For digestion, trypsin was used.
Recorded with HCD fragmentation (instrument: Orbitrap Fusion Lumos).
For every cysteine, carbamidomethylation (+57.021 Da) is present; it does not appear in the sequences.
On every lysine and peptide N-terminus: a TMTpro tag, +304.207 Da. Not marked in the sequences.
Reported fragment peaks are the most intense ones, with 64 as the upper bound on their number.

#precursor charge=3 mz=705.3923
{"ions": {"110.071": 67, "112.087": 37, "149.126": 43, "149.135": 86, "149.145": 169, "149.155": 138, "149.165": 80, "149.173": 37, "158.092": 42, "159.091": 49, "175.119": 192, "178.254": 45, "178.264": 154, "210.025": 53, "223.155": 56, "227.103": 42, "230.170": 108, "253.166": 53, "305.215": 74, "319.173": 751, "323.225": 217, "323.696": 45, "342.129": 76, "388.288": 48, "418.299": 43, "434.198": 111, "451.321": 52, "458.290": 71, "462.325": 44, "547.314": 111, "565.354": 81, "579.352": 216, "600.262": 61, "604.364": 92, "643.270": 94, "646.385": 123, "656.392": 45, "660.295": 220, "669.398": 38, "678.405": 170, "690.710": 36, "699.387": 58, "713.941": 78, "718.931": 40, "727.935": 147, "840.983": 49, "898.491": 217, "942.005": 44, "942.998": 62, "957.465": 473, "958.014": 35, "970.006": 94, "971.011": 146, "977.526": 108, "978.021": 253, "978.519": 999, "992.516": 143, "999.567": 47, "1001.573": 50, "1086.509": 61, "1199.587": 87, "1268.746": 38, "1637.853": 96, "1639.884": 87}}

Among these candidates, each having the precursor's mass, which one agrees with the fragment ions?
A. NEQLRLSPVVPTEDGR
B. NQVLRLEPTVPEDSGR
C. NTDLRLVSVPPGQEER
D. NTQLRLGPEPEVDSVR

Best fit: B
Counting the matched b and y ions gives 2 for A, 16 for B, 1 for C and 1 for D.

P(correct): 0.99
Explained peaks:
y3	319.173
y9	957.465
y6	660.295
b13^2	898.491
b7^2	579.352
y1	175.119
b9^2	678.405
b10^2	727.935
b3	646.385
b2	547.314
y4	434.198
y6-NH3	643.270
y11	1199.587
internal PED	342.129
whole tag	305.215
b5^2	458.290
y10	1086.509
parent-H2O^3	699.387
b12^2	840.983
b14^2	942.005
y1-NH3	158.092
internal EP	227.103
b10-H2O^2	718.931
b9-H2O^2	669.398
imm(R-NH3)	112.087